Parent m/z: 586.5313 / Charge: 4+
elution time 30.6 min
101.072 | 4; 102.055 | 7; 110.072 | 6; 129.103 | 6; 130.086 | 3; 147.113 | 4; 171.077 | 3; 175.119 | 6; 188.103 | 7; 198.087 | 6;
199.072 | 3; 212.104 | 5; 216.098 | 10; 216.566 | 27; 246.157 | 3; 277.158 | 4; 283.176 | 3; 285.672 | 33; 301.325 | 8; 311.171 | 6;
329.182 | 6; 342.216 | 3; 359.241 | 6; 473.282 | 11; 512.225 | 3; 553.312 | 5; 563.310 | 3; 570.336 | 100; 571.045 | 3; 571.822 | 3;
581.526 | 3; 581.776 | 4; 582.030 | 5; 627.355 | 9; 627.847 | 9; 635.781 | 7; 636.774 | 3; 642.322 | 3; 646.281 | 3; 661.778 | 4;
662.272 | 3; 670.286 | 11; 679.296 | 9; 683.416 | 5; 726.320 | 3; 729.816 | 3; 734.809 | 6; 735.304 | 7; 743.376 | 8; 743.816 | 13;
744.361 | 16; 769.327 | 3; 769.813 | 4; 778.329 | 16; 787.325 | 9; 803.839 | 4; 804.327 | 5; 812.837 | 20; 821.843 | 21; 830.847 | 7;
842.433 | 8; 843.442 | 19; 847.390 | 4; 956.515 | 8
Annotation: 101.072 immonium Q | 102.055 immonium E | 110.072 immonium H | 175.119 y1 | 188.103 a2 | 198.087 b2-H2O | 199.072 b2-NH3 | 212.104 internal PN | 216.098 b2 | 246.157 y2 | 277.158 y5-NH3 2+ | 285.672 y5 2+ | 342.216 y6 2+ | 359.241 y3 | 473.282 y4 | 553.312 y5-NH3 | 570.336 y5 | 582.030 precursor-H2O 4+ | 635.781 b13 2+ | 670.286 b14-H2O 2+ | 679.296 b14 2+ | 683.416 y6 | 734.809 b15-H2O 2+ | 735.304 b15-NH3 2+ | 743.816 b15 2+ | 744.361 y15-H2O 2+ | 778.329 b16-H2O 2+ | 787.325 b16 2+ | 821.843 b17-H2O 2+ | 830.847 b17 2+
Leading candidate: NTQGGHSRNSSGSSESSLPNLAR
Confidence in the match: 0.99
PTMs: none
Elemental formula: C91H151N35O38
Calculated mass: 2342.0959 Da
Precursor mass error: +0.1 ppm
Explained intensity: 62%
Cleavages seen: 11 of 22
Organism: Mus musculus
Order not shown by the fragments: N1-T2, Q3-S13

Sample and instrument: Sampled organism(s): Mus musculus. The sample: strain: C57BL/10J; extract: SDS lysate, MED FASP LysC and trypsin digest. Digestion: trypsin. Instrument: Q Exactive HF (fragmentation by HCD).